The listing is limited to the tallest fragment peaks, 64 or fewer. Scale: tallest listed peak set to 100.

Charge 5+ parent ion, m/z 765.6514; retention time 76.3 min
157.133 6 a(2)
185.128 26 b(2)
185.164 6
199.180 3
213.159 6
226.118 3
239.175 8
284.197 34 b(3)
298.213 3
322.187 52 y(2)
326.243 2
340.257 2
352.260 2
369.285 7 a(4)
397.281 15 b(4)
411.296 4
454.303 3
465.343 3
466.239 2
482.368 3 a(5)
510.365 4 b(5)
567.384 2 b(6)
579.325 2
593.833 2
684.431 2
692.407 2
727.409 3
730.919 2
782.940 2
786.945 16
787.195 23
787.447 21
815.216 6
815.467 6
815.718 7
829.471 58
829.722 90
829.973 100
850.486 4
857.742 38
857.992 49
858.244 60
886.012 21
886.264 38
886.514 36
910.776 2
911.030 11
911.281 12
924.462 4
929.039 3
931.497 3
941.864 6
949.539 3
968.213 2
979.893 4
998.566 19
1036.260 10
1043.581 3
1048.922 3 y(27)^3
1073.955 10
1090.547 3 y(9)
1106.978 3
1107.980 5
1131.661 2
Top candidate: LAVLLGLPQPPTRVSLIREVVRLNVPQLVSEDFR 90%
PTMs: none | Formula: C174H295N49O47 | Explained intensity: 17% | Backbone bonds with an ion: 8 of 33 | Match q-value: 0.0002 | Protein: Eukaryotic translation initiation factor 3 subunit A (eIF3a, Q9VN25) | Residues whose order the peaks leave open: L1-A2, P8-V25, P26-D32, F33-R34

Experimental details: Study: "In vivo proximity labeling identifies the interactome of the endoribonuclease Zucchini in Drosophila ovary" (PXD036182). The sample derives from Drosophila melanogaster. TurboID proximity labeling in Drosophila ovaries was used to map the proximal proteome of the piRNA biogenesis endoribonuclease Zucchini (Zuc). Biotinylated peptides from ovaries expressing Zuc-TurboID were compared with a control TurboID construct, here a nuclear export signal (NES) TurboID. Sample conditions: material: ovary; extract: streptavidin-enriched biotinylated peptides. Proteolysis: trypsin. How were the spectra acquired? On Orbitrap Eclipse, using HCD.